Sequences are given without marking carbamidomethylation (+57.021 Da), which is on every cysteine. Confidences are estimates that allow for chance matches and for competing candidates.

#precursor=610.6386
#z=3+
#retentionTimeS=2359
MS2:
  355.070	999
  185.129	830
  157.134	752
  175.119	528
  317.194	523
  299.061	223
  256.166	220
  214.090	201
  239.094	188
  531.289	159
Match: IAALEADQRSEDVDAAR, probability 90%
Modifications: none | Calculated mass: 1828.8915 Da | Error: +1.3 ppm | Share of listed intensity explained: 65% | Cleavages seen: 5 of 16 | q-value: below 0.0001 | Measured neutral mass: 1828.894 Da | Stretches of unproven order: I1-A2, L4-D12, V13-D14
Fragment matches: 185.129 b2, 157.134 a2, 175.119 y1, 317.194 y3, 256.166 b3, 531.289 y5

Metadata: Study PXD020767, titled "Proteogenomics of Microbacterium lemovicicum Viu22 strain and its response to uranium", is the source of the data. Taxon: Microbacterium sp. LEw-1055. Sample conditions: strain: Viu22. The proteins were cleaved with trypsin. The mass spectrometer was Q Exactive HF.